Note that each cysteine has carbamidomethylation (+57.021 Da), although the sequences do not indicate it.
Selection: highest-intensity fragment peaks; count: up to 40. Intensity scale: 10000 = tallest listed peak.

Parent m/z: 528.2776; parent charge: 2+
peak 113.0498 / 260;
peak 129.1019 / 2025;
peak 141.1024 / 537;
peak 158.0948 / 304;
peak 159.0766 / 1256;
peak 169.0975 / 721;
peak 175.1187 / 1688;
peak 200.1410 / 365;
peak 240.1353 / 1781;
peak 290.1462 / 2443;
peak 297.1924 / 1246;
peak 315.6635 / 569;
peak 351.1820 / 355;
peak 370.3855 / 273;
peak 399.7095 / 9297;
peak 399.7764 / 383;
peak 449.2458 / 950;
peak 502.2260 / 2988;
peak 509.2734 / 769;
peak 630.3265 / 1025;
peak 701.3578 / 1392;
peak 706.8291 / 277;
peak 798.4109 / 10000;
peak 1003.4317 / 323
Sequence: ASVPAKPDDR
Match confidence: almost certain
PTMs: none
Calculated mass: 1054.5407 Da
Precursor mass error: -0.1 ppm
Backbone bonds with an ion: 7 of 9
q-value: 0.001
Taxon: Ramazzottius varieornatus
Precursor neutral mass: 1054.541 Da
Interpreted peaks:
y1 175.1187
y2 290.1462
y4 502.2260
y5 630.3265
y5++ 315.6635
y6 701.3578
y6++ 351.1820
y7 798.4109
y7++ 399.7095
y8++ 449.2458
b2 159.0766
y1-NH3 158.0948
b3-H2O 240.1353
int(PA-CO) 141.1024
int(PA) 169.0975
int(AK) 200.1410
int(PAK) 297.1924
int(PAKPD) 509.2734

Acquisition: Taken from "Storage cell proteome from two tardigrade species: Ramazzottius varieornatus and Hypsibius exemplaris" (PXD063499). Organisms in this study: Ramazzottius varieornatus and Hypsibius exemplaris. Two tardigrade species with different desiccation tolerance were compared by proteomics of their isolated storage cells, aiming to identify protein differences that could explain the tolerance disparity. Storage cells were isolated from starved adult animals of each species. Experimental condition: material: storage cells; treatment: starved 48 h. enzyme=trypsin. Setup: Orbitrap Exploris 480, HCD.